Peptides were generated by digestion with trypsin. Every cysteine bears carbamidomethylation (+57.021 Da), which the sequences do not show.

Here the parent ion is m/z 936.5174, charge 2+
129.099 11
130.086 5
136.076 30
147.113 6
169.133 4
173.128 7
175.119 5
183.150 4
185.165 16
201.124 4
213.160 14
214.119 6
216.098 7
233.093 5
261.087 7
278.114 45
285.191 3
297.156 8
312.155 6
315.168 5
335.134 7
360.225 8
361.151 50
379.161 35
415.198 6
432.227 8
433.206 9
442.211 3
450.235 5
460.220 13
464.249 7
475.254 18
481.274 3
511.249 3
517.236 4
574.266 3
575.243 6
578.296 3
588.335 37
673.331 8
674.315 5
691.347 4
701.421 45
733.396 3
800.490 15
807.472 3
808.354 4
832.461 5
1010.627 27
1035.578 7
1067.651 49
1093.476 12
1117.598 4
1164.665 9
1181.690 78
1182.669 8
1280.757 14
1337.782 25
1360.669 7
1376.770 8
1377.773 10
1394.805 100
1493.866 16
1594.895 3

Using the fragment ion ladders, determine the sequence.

The precursor ion (m/z 936.5174, charge 2+) has a neutral mass of 1871.020 Da.

We read the y series from the C-terminus, starting from water plus a proton (19.018):
y1 147.113: +128.095 = K
y3 360.225: +213.112 = a gap that may be G + R, or N + V (this step gives no order)
y4 475.254: +115.029 = D
y5 588.335: +113.081 = L/I
y6 701.421: +113.086 = L/I
y7 800.490: +99.069 = V
y9 1010.627: +210.137 = a gap that may be L/I + P (this step gives no order)
y10 1067.651: +57.024 = G
y11 1181.690: +114.039 = N
y12 1280.757: +99.067 = V
y13 1337.782: +57.025 = G
y14 1394.805: +57.023 = G
y15 1493.866: +99.061 = V
From the last y ion up to MH+: 378.16 = a gap that this step does not resolve

Reading from the N-terminal end, the b series starts at a proton (1.007):
b2 278.114: +277.107 = a gap that may be N + Y (this step gives no order)
b3 379.161: +101.047 = T
b(n) 691.347: +312.186 = a mass that would fit R + R

From these steps alone: [gap 277.107]TVGGVNG[gap 210.137]VLLD[gap 213.112]K. I and L are not distinguished.

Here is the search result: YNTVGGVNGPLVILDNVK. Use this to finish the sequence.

YN accounts for the 277.107 gap (calc. 277.106).
PL accounts for the 210.137 gap (calc. 210.137).
NV accounts for the 213.112 gap (calc. 213.111).
Total: 1871.015 Da calculated, 1871.020 Da from the precursor.

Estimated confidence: 0.99
Peak identities: y1-NH3 (130.086), immonium Y (136.076), y1 (147.113), internal-TV-CO (173.128), internal-LV-CO (185.165), internal-TV (201.124), internal-LV (213.160), internal-VN (214.119), internal-NT (216.098), b2-NH3 (261.087), b2 (278.114), internal-NTV-H2O (297.156), internal-NTV (315.168), y3 (360.225), b3-H2O (361.151), b3 (379.161), b4-H2O (460.220), y4 (475.254), b5-H2O (517.236), b6-H2O (574.266), b6-NH3 (575.243), y5 (588.335), b7-H2O (673.331), b7-NH3 (674.315), b7 (691.347), y6 (701.421), y7 (800.490), y9 (1010.627), y10 (1067.651), y11-NH3 (1164.665), y11 (1181.690), y12 (1280.757), y13 (1337.782), y14-NH3 (1377.773), y14 (1394.805), y15 (1493.866)